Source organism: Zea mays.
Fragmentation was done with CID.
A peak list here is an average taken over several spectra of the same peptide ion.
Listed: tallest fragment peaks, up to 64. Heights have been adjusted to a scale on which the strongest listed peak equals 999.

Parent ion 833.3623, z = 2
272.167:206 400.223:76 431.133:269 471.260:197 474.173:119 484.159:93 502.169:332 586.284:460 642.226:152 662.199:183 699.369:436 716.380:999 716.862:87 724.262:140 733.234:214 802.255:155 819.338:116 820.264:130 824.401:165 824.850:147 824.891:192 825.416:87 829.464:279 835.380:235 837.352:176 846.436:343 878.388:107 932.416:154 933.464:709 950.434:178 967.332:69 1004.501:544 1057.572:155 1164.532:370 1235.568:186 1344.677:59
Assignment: ADDEAC[Carbamidomethyl]ASFLDAQPR, 99%
Modified residues: carbamidomethylation on C6
Chemical formula: C68H104N20O27S
Matched intensity: 60%
Cleavages seen: 10 of 14
Residues the ladder does not order: A1-E4, P14-R15
What each peak is:
y_2 272.167
y_3 400.223
b_4 431.133
y_4 471.260
a_5 474.173
b_5-H2O 484.159
b_5 502.169
y_5 586.284
b_6 662.199
y_6 699.369
b_7 733.234
b_8-H2O 802.255
b_8 820.264
y_7 846.436
y_8 933.464
b_9 967.332
y_9 1004.501
y_10 1164.532
y_11 1235.568